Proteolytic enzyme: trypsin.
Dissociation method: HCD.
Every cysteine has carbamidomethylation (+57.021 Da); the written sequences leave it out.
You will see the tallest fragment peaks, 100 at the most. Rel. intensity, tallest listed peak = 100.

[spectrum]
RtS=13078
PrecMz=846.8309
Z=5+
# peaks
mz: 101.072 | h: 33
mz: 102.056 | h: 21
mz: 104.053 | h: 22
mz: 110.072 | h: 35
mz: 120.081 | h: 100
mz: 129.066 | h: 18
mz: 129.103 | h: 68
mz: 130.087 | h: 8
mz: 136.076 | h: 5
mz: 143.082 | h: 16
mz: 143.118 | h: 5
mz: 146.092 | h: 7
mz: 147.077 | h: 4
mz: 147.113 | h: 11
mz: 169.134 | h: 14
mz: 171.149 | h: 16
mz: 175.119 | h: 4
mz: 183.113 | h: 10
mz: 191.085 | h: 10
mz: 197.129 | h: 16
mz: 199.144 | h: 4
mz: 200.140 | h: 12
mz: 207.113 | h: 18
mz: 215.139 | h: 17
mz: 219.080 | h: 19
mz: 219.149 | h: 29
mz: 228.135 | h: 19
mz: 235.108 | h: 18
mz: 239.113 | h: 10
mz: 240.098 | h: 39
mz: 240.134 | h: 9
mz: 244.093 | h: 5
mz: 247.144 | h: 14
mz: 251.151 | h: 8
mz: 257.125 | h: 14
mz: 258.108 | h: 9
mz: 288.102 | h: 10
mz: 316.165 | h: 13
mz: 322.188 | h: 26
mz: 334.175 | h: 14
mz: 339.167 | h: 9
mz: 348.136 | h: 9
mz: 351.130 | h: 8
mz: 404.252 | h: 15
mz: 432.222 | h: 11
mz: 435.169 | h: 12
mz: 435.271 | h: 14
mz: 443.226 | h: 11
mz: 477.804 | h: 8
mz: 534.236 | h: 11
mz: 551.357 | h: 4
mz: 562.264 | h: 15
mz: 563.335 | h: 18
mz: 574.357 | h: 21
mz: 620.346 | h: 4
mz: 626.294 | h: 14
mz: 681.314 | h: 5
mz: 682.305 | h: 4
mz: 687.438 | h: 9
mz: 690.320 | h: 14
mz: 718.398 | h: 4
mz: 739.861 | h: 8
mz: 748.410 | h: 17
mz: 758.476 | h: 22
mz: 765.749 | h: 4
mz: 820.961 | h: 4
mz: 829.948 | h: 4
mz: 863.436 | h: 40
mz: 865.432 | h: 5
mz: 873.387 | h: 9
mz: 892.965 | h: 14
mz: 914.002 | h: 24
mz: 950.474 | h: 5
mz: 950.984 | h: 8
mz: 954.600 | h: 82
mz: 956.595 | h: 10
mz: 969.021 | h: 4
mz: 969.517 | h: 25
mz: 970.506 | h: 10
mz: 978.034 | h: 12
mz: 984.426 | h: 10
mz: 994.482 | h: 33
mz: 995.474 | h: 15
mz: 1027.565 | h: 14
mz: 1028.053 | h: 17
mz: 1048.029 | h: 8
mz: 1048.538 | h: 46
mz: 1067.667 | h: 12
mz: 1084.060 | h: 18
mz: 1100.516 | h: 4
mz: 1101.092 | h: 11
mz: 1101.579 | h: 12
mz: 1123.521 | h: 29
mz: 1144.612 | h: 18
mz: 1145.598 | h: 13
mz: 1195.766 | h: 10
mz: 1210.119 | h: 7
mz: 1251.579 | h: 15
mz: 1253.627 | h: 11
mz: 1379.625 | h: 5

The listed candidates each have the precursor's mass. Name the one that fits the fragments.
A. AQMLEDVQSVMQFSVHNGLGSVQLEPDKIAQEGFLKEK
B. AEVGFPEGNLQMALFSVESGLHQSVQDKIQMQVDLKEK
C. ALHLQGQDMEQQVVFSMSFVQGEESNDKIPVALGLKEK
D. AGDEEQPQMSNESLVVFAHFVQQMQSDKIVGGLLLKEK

Option C. Number of matched b and y ions: 2 for A, 3 for B, 32 for C and 5 for D.

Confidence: 0.99
Assigned peaks:
147.113 → y1+
404.252 → y3+
574.357 → y5+
687.438 → y6+
758.476 → y7+
954.600 → y9+
477.804 → y9++
1067.667 → y10+
1195.766 → y11+
820.961 → y15++
914.002 → y17++
978.034 → y18++
1027.565 → y19++
1101.092 → y20++
1144.612 → y21++
1210.119 → y22++
1253.627 → y23++
322.188 → b3+
435.271 → b4+
563.335 → b5+
620.346 → b6+
748.410 → b7+
863.436 → b8+
432.222 → b8++
994.482 → b9+
1123.521 → b10+
562.264 → b10++
1251.579 → b11+
626.294 → b11++
1379.625 → b12+
690.320 → b12++
739.861 → b13++
129.103 → y1-H2O+
130.087 → y1-NH3+
969.021 → y18-H2O++
969.517 → y18-NH3++
681.314 → b12-H2O++
169.134 → PV-CO internal
171.149 → VV-CO internal
191.085 → SM-CO internal
197.129 → PV internal
199.144 → VV internal
200.140 → QV-CO internal
207.113 → FS-CO internal
219.080 → SM internal
219.149 → VF-CO internal
228.135 → QV internal
235.108 → FS internal
240.098 → EQ-H2O internal
244.093 → QD internal
247.144 → VF internal
251.151 → LH internal
257.125 → QQ internal
258.108 → EQ internal
316.165 → VFS-H2O internal
334.175 → VFS internal
551.357 → PVALGL internal
101.072 → imm. Q
102.056 → imm. E
104.053 → imm. M
110.072 → imm. H
120.081 → imm. F